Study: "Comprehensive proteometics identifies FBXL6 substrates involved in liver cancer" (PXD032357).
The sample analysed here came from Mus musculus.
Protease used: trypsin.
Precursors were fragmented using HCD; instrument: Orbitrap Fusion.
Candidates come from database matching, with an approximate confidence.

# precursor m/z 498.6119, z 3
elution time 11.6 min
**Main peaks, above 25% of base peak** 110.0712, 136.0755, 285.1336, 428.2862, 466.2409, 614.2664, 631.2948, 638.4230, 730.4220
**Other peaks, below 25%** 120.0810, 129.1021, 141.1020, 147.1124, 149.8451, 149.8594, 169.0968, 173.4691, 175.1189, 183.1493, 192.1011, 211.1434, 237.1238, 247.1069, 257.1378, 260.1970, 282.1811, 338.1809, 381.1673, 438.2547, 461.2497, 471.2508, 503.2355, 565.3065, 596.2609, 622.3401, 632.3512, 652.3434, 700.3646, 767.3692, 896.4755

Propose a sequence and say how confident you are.
HFNSQK[GG]PIPAIK
Assignment confidence: very high, 99%

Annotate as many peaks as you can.
y1: 147.1124
y2: 260.1970
y4: 428.2862
y6: 638.4230
b2: 285.1336
b5: 614.2664
y1-H2O: 129.1021
b3-H2O: 381.1673
b5-H2O: 596.2609
a2: 257.1378
internal PA-CO: 141.1020
internal PA: 169.0968
internal PI-CO: 183.1493
internal PI: 211.1434
internal IPA: 282.1811
Imm-H: 110.0712
Imm-F: 120.0810